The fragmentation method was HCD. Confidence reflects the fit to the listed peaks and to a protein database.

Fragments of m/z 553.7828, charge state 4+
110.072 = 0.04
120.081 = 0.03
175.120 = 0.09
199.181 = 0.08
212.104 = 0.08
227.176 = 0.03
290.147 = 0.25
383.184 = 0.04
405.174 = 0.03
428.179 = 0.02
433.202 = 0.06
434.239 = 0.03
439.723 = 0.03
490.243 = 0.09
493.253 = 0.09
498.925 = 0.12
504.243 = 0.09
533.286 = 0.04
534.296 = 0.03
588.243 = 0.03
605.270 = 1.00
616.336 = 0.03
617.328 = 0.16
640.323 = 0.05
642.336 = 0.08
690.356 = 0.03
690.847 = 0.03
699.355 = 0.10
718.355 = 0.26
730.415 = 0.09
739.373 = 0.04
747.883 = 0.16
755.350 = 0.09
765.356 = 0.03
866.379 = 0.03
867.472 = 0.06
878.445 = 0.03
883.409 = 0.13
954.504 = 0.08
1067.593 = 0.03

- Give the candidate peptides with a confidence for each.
  RAFDDIPNSELSHLIVDDR 0.99

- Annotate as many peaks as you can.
  605.270 (b5), 718.355 (b6), 290.147 (y2), 617.328 (y5), 747.883 (y13^2), 498.925 (y13^3), 699.355 (y12^2), 730.415 (y6), 175.120 (y1), 490.243 (b4), 504.243 (y4), 954.504 (y8), 212.104 (int PN), 199.181 (int LI-CO), 642.336 (y11^2), 867.472 (y7), 739.373 (y13-NH3^2), 110.072 (imm H), 690.847 (y12-NH3^2), 227.176 (int LI), 690.356 (y12-H2O^2), 405.174 (y3), 1067.593 (y9), 588.243 (b5-NH3), 534.296 (y9^2), 434.239 (y7^2), 120.081 (imm F), 428.179 (int PNSE)